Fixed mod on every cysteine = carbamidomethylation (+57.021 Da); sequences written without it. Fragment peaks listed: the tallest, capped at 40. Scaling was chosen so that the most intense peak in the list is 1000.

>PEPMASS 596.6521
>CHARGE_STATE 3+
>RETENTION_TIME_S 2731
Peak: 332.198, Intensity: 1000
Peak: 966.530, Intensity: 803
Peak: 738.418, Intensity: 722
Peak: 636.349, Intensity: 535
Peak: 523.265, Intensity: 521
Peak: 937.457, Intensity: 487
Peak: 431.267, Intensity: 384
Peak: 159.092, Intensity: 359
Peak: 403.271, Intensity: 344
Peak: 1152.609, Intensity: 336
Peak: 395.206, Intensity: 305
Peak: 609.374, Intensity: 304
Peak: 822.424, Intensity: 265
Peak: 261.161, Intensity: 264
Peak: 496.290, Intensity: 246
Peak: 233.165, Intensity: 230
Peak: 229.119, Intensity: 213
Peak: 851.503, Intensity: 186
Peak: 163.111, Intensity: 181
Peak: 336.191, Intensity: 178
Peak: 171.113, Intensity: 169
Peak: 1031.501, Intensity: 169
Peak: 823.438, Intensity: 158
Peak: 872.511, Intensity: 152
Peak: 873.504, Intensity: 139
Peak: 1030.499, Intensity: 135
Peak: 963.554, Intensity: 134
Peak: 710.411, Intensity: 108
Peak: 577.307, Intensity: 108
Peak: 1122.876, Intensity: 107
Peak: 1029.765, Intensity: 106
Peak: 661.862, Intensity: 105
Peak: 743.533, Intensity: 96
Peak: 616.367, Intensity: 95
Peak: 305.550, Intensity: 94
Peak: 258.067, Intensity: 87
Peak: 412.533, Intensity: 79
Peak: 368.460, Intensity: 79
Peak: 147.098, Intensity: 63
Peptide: RLPELELDWLQGYR
Confidence in the match: 0.99
Modified residues: none; Calculated monoisotopic mass: 1786.9366 Da; Error: -1.2 ppm; Bonds covered: 8 of 13; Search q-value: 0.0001; From protein: Trehalase (FEAC_05640, A0A0D8FX71); Precursor neutral mass: 1786.934 Da; Residues whose order the peaks leave open: R1-E4, G12-R14
Identified fragments: 159.092 imm(W), 229.119 internal LD, 395.206 y3, 496.290 b4, 523.265 y4, 609.374 b5, 636.349 y5, 738.418 b6, 822.424 y6, 851.503 b7, 937.457 y7, 966.530 b8, 1152.609 b9

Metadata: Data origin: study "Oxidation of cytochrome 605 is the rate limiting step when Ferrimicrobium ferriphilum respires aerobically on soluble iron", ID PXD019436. The sample was taken from Ferrimicrobium acidiphilum DSM 19497. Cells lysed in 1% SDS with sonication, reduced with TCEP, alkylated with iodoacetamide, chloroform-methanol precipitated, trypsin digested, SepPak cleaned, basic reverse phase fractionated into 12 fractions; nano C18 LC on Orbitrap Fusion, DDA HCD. Recorded for this sample: strain: DSM 19497; material: cells. The enzyme used for digestion was trypsin. Note that the data were acquired on Orbitrap Fusion with HCD fragmentation.